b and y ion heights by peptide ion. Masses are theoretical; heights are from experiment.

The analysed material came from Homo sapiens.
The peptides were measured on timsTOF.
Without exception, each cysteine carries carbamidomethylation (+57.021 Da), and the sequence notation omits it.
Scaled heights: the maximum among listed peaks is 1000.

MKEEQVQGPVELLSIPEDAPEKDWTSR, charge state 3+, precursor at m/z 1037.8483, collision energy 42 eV
[389.185, 446] b3, [545.270, 461] y9++, [563.782, 1000] b10++, [745.355, 584] b6, [792.400, 485] y6, [815.889, 69] y14++, [1018.495, 523] y8, [1255.599, 438] b11,
[1426.701, 615] y25++

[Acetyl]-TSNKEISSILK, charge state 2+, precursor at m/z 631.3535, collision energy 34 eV
[260.197, 474] y2, [473.235, 737] b4, [547.345, 353] y5, [602.278, 391] b5, [660.429, 707] y6, [715.362, 594] b6, [789.472, 1000] y7, [889.426, 353] b8,
[1002.510, 308] b9

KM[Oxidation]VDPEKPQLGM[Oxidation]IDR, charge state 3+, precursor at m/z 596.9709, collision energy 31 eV
[276.138, 672] b2, [471.242, 750] b8++, [473.245, 535] y8++, [490.233, 862] b4, [607.287, 707] y5, [650.340, 672] y11++, [693.841, 1000] b12++, [720.371, 586] y6,
[830.905, 224] y14++, [844.423, 509] b7, [945.482, 629] y8

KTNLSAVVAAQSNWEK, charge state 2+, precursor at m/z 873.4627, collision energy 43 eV
[344.193, 704] b3, [457.277, 788] b4, [462.235, 441] y3, [544.309, 729] b5, [615.346, 102] b6, [663.310, 398] y5, [714.414, 661] b7, [791.368, 627] y6,
[813.483, 780] b8, [862.405, 619] y7, [884.520, 339] b9, [933.442, 1000] y8, [955.557, 475] b10, [1032.511, 415] y9, [1083.616, 449] b11, [1131.579, 347] y10,
[1202.616, 280] y11, [1284.691, 339] b13, [1289.648, 297] y12, [1516.775, 356] y14, [1599.812, 254] b15

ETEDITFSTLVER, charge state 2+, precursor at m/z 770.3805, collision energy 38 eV
[231.098, 324] b2, [360.140, 271] b3, [403.230, 116] y3, [475.167, 908] b4, [516.314, 561] y4, [588.251, 362] b5, [617.362, 449] y5, [689.299, 411] b6,
[704.394, 961] y6, [851.462, 1000] y7, [923.399, 271] b8, [952.510, 710] y8, [1065.594, 324] y9, [1180.621, 155] y10, [1309.663, 101] y11

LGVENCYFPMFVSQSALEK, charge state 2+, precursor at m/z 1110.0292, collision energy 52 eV
[389.239, 471] y3, [399.224, 277] b4, [460.277, 677] y4, [513.267, 329] b5, [547.309, 1000] y5, [673.297, 594] b6, [675.367, 432] y6, [762.399, 264] y7,
[836.361, 368] b7, [861.468, 478] y8, [983.429, 400] b8, [1008.536, 303] y9, [1236.629, 394] y11, [1383.698, 529] y12

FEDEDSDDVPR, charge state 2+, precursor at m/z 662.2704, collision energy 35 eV
[277.118, 729] b2, [371.240, 529] y3, [392.145, 659] b3, [521.188, 776] b4, [688.326, 353] y6, [803.353, 1000] y7, [932.396, 847] y8, [1047.422, 776] y9,
[1176.465, 882] y10